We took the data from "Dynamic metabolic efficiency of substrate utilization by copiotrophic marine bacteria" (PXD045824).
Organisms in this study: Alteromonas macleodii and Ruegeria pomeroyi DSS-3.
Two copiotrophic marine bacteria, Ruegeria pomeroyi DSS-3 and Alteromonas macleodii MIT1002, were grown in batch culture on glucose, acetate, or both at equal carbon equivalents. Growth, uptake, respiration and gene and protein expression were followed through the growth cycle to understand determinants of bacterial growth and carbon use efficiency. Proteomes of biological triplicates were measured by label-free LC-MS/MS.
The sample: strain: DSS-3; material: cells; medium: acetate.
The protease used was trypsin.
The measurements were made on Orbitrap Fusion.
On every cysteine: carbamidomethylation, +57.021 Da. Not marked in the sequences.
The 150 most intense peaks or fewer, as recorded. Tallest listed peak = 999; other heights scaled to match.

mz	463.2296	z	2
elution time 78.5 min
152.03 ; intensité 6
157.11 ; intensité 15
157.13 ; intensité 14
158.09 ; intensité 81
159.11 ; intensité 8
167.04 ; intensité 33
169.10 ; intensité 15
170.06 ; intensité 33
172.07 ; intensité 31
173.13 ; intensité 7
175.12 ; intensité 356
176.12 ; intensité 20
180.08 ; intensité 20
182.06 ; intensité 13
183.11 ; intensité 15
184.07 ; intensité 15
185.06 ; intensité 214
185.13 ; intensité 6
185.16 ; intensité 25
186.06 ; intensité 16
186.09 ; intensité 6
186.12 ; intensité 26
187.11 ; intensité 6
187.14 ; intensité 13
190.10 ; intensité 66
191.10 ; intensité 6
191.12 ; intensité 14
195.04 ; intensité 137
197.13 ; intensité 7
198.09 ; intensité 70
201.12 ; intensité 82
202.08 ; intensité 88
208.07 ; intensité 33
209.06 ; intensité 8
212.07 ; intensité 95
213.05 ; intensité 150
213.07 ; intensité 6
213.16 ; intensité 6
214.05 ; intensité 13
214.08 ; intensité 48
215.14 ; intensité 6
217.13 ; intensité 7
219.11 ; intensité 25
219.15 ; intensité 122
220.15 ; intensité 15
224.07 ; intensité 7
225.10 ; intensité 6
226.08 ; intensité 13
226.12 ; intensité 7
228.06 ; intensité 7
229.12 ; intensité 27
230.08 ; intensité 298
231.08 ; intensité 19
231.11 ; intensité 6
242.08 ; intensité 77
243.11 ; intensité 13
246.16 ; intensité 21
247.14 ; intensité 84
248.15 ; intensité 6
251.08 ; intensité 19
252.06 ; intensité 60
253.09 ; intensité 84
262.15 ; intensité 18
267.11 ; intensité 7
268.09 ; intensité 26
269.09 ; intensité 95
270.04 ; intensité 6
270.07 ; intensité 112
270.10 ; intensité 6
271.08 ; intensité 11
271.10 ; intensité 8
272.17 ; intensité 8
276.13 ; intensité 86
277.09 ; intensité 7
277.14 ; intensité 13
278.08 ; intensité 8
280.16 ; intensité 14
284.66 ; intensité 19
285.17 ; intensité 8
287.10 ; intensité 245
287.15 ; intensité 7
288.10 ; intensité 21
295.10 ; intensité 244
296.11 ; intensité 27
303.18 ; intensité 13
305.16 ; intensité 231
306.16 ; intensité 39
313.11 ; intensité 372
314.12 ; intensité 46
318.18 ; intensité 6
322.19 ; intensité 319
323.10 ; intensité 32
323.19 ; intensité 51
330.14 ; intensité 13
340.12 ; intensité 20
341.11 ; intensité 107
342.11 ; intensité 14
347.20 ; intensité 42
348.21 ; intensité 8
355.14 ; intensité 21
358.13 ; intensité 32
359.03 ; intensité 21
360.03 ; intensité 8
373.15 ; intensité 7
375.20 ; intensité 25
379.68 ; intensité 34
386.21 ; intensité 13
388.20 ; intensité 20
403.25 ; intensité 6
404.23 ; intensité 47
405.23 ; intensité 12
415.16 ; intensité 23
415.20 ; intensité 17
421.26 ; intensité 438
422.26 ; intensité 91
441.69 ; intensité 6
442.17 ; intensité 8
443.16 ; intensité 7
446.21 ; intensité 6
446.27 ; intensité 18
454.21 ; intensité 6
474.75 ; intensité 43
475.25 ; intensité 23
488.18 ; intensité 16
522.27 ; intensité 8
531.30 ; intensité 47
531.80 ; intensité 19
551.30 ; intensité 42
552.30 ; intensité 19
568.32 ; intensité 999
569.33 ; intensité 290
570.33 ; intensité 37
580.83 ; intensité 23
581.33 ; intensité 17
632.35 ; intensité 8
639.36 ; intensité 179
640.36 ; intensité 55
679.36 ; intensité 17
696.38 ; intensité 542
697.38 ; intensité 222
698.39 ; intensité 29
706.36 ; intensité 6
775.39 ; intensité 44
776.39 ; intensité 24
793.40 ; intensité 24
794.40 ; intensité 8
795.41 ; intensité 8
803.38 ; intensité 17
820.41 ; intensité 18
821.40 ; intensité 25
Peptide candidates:
#1 DNGAFVFR, 99%
Modifications: none
Cleavages seen: 6 of 7
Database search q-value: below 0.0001
Neutral mass: 924.445 Da
Residues whose order the peaks leave open: D1-N2
Assignments:
  157.11 y1-H2O
  158.09 y1-NH3
  172.07 NG internal
  175.12 y1
  176.12 y1 13C
  191.12 AF-CO internal
  202.08 a2
  212.07 b2-H2O
  213.05 b2-NH3
  213.07 b2-H2O 13C
  214.05 b2-NH3 13C
  219.11 AF internal
  219.15 FV-CO internal
  220.15 FV-CO internal 13C
  230.08 b2
  231.08 b2 13C
  243.11 NGA internal
  247.14 FV internal
  248.15 FV internal 13C
  269.09 b3-H2O
  270.07 b3-NH3
  271.08 b3-NH3 13C
  276.13 GAF internal
  277.14 GAF internal 13C
  284.66 y4(2+)
  285.17 y4(2+) 13C
  287.10 b3
  288.10 b3 13C
  305.16 y2-NH3
  306.16 y2-NH3 13C
  318.18 AFV internal
  322.19 y2
  323.19 y2 13C
  330.14 a4
  340.12 b4-H2O
  341.11 b4-NH3
  342.11 b4-NH3 13C
  358.13 b4
  375.20 GAFV internal
  403.25 y3-H2O
  404.23 y3-NH3
  405.23 y3-NH3 13C
  421.26 y3
  422.26 y3 13C
  488.18 b5-NH3
  551.30 y4-NH3
  552.30 y4-NH3 13C
  568.32 y4
  569.33 y4 13C
  570.33 y4 13C2
  639.36 y5
  640.36 y5 13C
  679.36 y6-NH3
  696.38 y6
  697.38 y6 13C
  698.39 y6 13C2
  793.40 y7-NH3
  794.40 y7-NH3 13C
  795.41 y7-NH3 13C2